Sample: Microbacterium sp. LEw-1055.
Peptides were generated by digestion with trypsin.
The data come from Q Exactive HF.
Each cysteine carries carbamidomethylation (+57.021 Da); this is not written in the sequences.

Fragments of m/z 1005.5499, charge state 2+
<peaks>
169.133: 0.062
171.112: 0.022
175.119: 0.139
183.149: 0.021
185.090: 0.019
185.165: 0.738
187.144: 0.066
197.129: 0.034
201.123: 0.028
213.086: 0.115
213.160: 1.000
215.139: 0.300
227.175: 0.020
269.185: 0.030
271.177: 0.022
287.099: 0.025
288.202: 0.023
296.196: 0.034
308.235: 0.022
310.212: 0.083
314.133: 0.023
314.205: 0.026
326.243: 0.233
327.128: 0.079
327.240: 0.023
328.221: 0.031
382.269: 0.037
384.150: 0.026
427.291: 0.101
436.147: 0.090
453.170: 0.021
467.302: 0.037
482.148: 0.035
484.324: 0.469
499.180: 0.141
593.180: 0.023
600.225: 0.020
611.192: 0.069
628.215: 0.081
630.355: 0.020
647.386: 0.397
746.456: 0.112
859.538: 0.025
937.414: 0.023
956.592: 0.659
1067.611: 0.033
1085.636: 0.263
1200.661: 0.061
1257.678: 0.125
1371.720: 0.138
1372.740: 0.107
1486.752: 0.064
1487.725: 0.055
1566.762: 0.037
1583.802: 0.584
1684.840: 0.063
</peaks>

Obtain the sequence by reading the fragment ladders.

Given a precursor m/z of 1005.5499 and a charge of 2+, the neutral mass equals 2009.085 Da.

Take water plus a proton (19.018) as the start and read the y series from the C-terminus:
y1 175.119: +156.101 = R
y2 288.202: +113.083 = L/I
y4 484.324: +196.122 = possibly P + V (order not shown)
y5 647.386: +163.062 = Y
y6 746.456: +99.070 = V
y7 859.538: +113.082 = L/I
y8 956.592: +97.054 = P
y9 1085.636: +129.044 = E
y10 1200.661: +115.025 = D
y11 1257.678: +57.017 = G
y12 1371.720: +114.042 = N
y13 1486.752: +115.032 = D
y14 1583.802: +97.050 = P
y15 1684.840: +101.038 = T
End of the y ladder to MH+: 325.25 = an unread stretch

With a proton (1.007) as the starting point, the b ladder from the N-terminus reads:
b2 213.160: +212.153 = possibly L/I + V (order not shown)
b3 326.243: +113.083 = L/I
b4 427.291: +101.048 = T

Reading, N- to C-terminus: (212.153 Da)LTPDNGDEPLVY(196.122 Da)LR (unresolved stretches are given as masses). L = Leu or Ile.

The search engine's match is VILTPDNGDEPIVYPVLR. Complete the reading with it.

VI weighs 212.152, for the gap of 212.153.
PV weighs 196.121, for the gap of 196.122.
Peptide mass: 2009.083 Da (calculated).

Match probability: 99%
Peak labels:
- 175.119: y1
- 288.202: y2
- 484.324: y4
- 647.386: y5
- 746.456: y6
- 859.538: y7
- 956.592: y8
- 1085.636: y9
- 1200.661: y10
- 1257.678: y11
- 1371.720: y12
- 1486.752: y13
- 1583.802: y14
- 1684.840: y15
- 213.160: b2
- 326.243: b3
- 427.291: b4
- 271.177: y2-NH3
- 630.355: y5-NH3
- 308.235: b3-H2O
- 185.165: a2
- 169.133: int(PV-CO)
- 185.090: int(PD-CO)
- 187.144: int(LT-CO)
- 197.129: int(PV)
- 213.086: int(PD)
- 215.139: int(LT)
- 227.175: int(IL)
- 287.099: int(DNG)
- 310.212: int(PIV)
- 314.133: int(TPD)
- 327.128: int(PDN)
- 328.221: int(ILT)
- 384.150: int(PDNG)
- 499.180: int(PDNGD)